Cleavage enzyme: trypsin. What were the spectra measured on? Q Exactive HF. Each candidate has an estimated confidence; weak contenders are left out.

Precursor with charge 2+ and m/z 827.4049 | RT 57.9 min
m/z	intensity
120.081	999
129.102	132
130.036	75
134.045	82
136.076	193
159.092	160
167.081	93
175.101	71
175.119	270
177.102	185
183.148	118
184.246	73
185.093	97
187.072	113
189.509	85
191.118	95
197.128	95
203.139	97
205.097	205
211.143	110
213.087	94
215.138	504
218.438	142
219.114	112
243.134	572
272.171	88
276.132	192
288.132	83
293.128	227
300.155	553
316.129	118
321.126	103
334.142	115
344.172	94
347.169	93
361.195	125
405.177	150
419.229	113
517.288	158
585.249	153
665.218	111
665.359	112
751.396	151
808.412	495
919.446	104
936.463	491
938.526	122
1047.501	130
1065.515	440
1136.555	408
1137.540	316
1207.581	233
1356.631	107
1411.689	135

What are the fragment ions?
immonium F at 120.081 | immonium W at 159.092 | y1+ at 175.119 | internal-GF-CO at 177.102 | internal-EG at 187.072 | internal-FA-CO at 191.118 | internal-GF at 205.097 | a2+ at 215.138 | internal-FA at 219.114 | b2+ at 243.134 | b3+ at 300.155 | internal-EGF-H2O at 316.129 | internal-EGF at 334.142 | y2-NH3+ at 344.172 | internal-GFAA at 347.169 | y2+ at 361.195 | internal-EGFA at 405.177 | y4+ at 517.288 | y6+ at 751.396 | y7+ at 808.412 | y8-NH3+ at 919.446 | y8+ at 936.463 | y9-H2O+ at 1047.501 | y9+ at 1065.515 | y10+ at 1136.555 | b11+ at 1137.540 | y11+ at 1207.581 | y13+ at 1411.689

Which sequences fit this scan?
1. LEGFAAEQGSFGVWR (99%)